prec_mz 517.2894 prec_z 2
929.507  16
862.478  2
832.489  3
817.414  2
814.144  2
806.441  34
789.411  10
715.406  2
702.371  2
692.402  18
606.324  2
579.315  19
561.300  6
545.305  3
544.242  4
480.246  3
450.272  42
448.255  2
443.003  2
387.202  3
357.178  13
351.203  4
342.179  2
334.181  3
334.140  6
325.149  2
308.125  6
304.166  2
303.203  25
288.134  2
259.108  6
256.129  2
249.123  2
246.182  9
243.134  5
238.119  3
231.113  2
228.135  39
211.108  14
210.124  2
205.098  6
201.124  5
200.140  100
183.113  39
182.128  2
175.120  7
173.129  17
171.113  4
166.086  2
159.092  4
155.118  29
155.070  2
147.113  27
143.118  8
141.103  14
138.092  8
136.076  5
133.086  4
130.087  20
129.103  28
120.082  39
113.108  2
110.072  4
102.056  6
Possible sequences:
- NLNLEFGVK, 99%
Mods: none
Calculated monoisotopic mass: 1032.5604 Da
Share of listed intensity explained: 67%
Backbone bonds with an ion: 7 of 8
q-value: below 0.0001
Precursor neutral mass: 1032.564 Da
Order taken from the database: N1-L2
Peak annotations:
929.507  16 none
862.478  2 none
832.489  3 none
817.414  2 none
814.144  2 none
806.441  34 y7
789.411  10 y7-NH3
715.406  2 none
702.371  2 none
692.402  18 y6
606.324  2 none
579.315  19 y5
561.300  6 y5-H2O
545.305  3 none
544.242  4 none
480.246  3 none
450.272  42 y4
448.255  2 none
443.003  2 none
387.202  3 none
357.178  13 NLE internal
351.203  4 none
342.179  2 b3
334.181  3 none
334.140  6 EFG internal
325.149  2 b3-NH3
308.125  6 none
304.166  2 FGV internal
303.203  25 y3
288.134  2 none
259.108  6 none
256.129  2 none
249.123  2 none
246.182  9 y2
243.134  5 LE internal
238.119  3 none
231.113  2 none
228.135  39 b2
211.108  14 b2-NH3
210.124  2 b2-H2O
205.098  6 FG internal
201.124  5 none
200.140  100 a2
183.113  39 none
182.128  2 none
175.120  7 none
173.129  17 none
171.113  4 none
166.086  2 none
159.092  4 none
155.118  29 none
155.070  2 none
147.113  27 y1
143.118  8 none
141.103  14 none
138.092  8 none
136.076  5 none
133.086  4 none
130.087  20 y1-NH3
129.103  28 y1-H2O
120.082  39 immonium F
113.108  2 none
110.072  4 none
102.056  6 immonium E

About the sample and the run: The sample: material: cell pellet. The protease used was trypsin. The instrument used was Q Exactive.